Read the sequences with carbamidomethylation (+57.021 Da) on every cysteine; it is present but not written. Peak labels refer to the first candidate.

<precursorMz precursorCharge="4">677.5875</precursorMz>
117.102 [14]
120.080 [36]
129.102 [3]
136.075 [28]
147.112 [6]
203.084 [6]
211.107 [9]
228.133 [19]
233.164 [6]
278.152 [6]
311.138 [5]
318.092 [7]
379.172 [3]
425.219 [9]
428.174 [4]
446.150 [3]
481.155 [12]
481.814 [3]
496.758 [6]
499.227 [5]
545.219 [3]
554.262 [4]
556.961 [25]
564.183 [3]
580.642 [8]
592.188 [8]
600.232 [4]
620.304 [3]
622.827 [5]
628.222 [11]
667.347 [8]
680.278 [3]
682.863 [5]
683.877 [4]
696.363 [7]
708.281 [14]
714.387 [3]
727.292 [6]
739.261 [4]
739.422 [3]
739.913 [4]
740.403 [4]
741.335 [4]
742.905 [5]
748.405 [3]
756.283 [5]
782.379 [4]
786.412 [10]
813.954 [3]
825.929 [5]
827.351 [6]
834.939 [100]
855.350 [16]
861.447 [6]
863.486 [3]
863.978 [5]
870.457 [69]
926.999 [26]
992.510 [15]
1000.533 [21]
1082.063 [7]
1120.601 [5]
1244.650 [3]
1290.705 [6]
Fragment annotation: 120.080 -> immonium F, 129.102 -> y1-H2O, 136.075 -> immonium Y, 147.112 -> y1, 278.152 -> y2, 311.138 -> internal YF, 379.172 -> internal PSGH, 425.219 -> y3, 496.758 -> y8 2+, 554.262 -> y4, 556.961 -> y15 3+, 580.642 -> y16 3+, 667.347 -> y5, 714.387 -> y12 2+, 782.379 -> y6, 786.412 -> y14 2+, 825.929 -> y15-H2O 2+, 834.939 -> y15 2+, 861.447 -> y16-H2O 2+, 870.457 -> y16 2+, 926.999 -> y17 2+, 992.510 -> y8, 1000.533 -> y18 2+, 1082.063 -> y19 2+, 1120.601 -> y9, 1290.705 -> y11
Suggested sequence: [Gln->pyro-Glu]-QCCLYFIAPSGHGLKPLDIEFMK
How sure: 0.90
Modified residues: cyclisation to pyroglutamate on the N-terminus
Formula: C124H187N29O33S3
Theoretical neutral mass: 2706.3008 Da
Error: +7.4 ppm
Bonds covered: 16 of 22
Protein: Septin-7 (SEPTIN7, Q16181)
Position in protein: 159-181
Species: Homo sapiens

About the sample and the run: Species: Homo sapiens. The fragmentation method was HCD.